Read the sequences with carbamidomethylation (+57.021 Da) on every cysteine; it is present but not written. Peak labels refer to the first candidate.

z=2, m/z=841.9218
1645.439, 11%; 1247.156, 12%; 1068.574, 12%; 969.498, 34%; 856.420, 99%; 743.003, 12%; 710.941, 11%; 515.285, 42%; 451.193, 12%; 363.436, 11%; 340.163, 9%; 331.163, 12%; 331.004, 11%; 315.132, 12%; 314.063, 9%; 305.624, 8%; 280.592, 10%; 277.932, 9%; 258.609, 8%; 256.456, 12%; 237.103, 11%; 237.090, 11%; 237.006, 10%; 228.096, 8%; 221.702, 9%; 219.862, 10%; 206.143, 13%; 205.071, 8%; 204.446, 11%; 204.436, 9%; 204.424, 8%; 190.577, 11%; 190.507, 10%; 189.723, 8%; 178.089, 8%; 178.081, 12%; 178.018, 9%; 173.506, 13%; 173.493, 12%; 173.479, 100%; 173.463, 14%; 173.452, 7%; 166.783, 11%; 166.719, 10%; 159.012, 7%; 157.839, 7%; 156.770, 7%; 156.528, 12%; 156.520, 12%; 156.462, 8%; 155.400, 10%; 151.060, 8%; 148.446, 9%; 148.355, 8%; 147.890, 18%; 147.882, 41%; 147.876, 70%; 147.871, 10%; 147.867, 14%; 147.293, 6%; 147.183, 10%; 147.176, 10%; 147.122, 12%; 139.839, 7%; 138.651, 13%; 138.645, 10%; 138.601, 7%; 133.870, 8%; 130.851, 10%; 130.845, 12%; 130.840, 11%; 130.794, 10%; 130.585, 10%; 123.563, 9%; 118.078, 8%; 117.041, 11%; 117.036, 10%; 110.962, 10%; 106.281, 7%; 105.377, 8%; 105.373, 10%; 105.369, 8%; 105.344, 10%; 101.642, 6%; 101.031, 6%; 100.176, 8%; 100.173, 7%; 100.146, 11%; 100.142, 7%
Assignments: y8 856.420, y9 969.498, y10 1068.574, b3 315.132
First choice: EQGATQVLPAPTDAER
Confidence in the match: probable
Formula: C70H115N21O27
Explained intensity: 13%
Organism: Nitratidesulfovibrio vulgaris
Neutral mass: 1681.829 Da

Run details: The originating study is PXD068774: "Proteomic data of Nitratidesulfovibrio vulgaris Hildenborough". Organism of origin: Nitratidesulfovibrio vulgaris str. Hildenborough. Conditions of this sample: strain: Hildenborough DSM 644; material: whole cell pellet; treatment: no sulfamethoxazole; dose: 0 µM; medium: hydrogen, acetate, sulfate; time: day 31, late stationary phase; extract: tryptic digest of crude extract. The digest was prepared with trypsin. Which instrument and fragmentation? Orbitrap Fusion and HCD.